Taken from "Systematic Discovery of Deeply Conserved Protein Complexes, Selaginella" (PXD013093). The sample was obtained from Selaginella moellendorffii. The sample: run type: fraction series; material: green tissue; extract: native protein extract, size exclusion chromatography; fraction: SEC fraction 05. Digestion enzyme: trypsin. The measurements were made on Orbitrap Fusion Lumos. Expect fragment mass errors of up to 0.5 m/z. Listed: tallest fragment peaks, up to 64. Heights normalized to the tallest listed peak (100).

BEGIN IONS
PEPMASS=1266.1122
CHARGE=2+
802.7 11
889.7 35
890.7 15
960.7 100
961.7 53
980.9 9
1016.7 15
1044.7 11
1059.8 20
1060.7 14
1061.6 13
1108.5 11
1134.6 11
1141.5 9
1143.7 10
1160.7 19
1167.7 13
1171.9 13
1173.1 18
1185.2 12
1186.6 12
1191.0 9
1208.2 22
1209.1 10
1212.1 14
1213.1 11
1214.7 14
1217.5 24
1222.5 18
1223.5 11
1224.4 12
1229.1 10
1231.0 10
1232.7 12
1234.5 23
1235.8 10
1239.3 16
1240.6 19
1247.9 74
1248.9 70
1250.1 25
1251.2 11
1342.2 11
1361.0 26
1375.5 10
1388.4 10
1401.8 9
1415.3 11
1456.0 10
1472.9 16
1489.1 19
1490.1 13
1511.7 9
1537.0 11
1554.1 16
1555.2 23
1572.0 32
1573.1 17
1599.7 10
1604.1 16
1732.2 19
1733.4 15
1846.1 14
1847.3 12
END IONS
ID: AADELWNGADQISTVASDNVDIAR (90%)
Monoisotopic mass: 2530.1936 Da
Matched intensity: 54%
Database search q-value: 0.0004
Order not shown by the fragments: A2-W6, G8-A9, D18-R24
Fragment assignments:
| m/z | ion |
|---|---|
| 802.7 | y7 |
| 889.7 | y8 |
| 890.7 | y8 iso1 |
| 960.7 | y9 |
| 961.7 | y9 iso1 |
| 1059.8 | y10 |
| 1060.7 | y10 iso1 |
| 1160.7 | y11 |
| 1231.0 | y23(2+) |
| 1247.9 | y12 |
| 1248.9 | y12 iso1 |
| 1361.0 | y13 |
| 1456.0 | b14-NH3 |
| 1472.9 | b14 |
| 1489.1 | y14 |
| 1490.1 | y14 iso1 |
| 1572.0 | b15 |
| 1573.1 | b15 iso1 |
| 1604.1 | y15 |
| 1732.2 | y17 |
| 1733.4 | y17 iso1 |
| 1846.1 | y18 |
| 1847.3 | y18 iso1 |